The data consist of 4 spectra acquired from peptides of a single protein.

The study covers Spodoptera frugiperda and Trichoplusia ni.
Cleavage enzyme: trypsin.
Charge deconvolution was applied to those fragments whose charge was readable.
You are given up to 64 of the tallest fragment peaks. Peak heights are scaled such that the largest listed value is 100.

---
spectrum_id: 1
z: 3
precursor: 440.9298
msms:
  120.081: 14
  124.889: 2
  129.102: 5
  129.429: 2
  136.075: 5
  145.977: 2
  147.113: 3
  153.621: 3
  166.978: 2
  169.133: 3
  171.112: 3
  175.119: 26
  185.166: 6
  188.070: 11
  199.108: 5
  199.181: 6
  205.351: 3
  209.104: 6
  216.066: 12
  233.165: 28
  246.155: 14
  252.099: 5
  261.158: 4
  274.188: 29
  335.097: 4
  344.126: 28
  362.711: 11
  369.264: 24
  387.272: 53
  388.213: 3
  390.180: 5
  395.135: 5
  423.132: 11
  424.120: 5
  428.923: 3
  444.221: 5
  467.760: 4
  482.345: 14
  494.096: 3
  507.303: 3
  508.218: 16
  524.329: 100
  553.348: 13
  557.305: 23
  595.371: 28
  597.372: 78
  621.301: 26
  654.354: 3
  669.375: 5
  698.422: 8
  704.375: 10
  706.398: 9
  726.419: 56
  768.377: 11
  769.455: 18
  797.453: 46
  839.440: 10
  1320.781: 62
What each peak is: 120.081 -> b2-17^2+; 175.119 -> y1; 209.104 -> internal AH; 233.165 -> b4-17^2+; 274.188 -> y2; 362.711 -> y6^2+; 369.264 -> b3; 387.272 -> y3; 467.760 -> b8^2+; 482.345 -> b4; 507.303 -> y4-17; 524.329 -> y4; 595.371 -> y5; 597.372 -> b5; 698.422 -> a6; 706.398 -> y6-18; 726.419 -> b6; 769.455 -> a7; 797.453 -> b7; 839.440 -> y7; 1320.781 -> precursor
Proposed sequence: RVILDEAHIVR (99%)

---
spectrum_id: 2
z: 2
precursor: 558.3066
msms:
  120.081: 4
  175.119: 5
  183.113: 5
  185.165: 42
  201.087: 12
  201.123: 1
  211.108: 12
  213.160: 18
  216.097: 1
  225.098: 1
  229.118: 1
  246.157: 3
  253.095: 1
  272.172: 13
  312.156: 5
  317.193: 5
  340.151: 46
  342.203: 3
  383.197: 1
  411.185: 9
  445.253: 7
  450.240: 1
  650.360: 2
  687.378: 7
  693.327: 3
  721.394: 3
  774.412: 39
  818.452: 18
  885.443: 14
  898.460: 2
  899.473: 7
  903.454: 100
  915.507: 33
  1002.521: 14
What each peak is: 175.119 -> y1; 185.165 -> a2; 201.123 -> internal VE-28; 211.108 -> internal VE-18; 213.160 -> b2; 229.118 -> internal VE; 246.157 -> y2; 317.193 -> y3; 342.203 -> b3; 445.253 -> y4; 687.378 -> y6; 774.412 -> y7; 885.443 -> y8-18; 903.454 -> y8; 1002.521 -> y9
Proposed sequence: LVESELQAAR (99%)

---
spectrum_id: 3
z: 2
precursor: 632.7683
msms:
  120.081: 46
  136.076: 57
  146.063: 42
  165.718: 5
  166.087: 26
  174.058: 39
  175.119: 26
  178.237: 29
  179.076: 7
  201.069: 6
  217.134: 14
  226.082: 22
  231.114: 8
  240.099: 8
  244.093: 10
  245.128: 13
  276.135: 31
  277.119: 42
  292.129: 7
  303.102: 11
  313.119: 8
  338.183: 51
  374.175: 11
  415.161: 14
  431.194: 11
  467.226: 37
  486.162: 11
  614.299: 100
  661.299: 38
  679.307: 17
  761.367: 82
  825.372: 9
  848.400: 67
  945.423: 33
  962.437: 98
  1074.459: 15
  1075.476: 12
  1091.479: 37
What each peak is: 120.081 -> Imm-F; 136.076 -> Imm-Y; 146.063 -> a1; 174.058 -> b1; 175.119 -> y1; 226.082 -> internal EN-18; 244.093 -> internal EN; 277.119 -> internal FE; 303.102 -> b2; 338.183 -> y2; 467.226 -> y3; 486.162 -> b4-18; 614.299 -> y4; 761.367 -> y5; 848.400 -> y6; 945.423 -> y7-17; 962.437 -> y7; 1074.459 -> y8-17; 1091.479 -> y8
Proposed sequence: [Acetyl]-MENSFFEYR (99%)

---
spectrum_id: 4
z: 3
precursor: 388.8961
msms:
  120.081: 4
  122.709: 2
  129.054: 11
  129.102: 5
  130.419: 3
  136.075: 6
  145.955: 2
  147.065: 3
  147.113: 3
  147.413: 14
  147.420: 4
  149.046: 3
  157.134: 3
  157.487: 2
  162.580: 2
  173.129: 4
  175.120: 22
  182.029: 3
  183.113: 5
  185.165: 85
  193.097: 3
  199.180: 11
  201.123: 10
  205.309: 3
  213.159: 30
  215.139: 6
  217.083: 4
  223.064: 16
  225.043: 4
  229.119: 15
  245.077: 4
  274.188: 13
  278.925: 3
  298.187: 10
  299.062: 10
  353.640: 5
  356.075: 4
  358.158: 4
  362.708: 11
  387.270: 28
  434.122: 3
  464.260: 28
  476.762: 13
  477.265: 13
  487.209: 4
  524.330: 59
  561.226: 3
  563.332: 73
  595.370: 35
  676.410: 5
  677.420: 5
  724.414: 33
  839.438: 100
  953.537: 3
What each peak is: 175.120 -> y1; 185.165 -> a2; 201.123 -> internal LD-28; 213.159 -> b2; 217.083 -> internal DE-28; 229.119 -> internal LD; 245.077 -> internal DE; 274.188 -> y2; 298.187 -> y5^2+; 358.158 -> internal LDE; 362.708 -> y6^2+; 387.270 -> y3; 476.762 -> y8^2+; 477.265 -> y8^2+ isotope; 524.330 -> y4; 595.370 -> y5; 724.414 -> y6; 839.438 -> y7
Proposed sequence: VILDEAHIVR (99%)

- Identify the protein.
  Transcription termination factor 2 (LOC113504924, A0A7E5WR48, Trichoplusia ni).

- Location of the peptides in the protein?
  MENSFFEYR (1-9), RVILDEAHIVR (749-759), VILDEAHIVR (750-759), LVESELQAAR (1058-1067).

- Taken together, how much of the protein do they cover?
  Residues covered: 30; residues in the protein: 1200; coverage: 2%.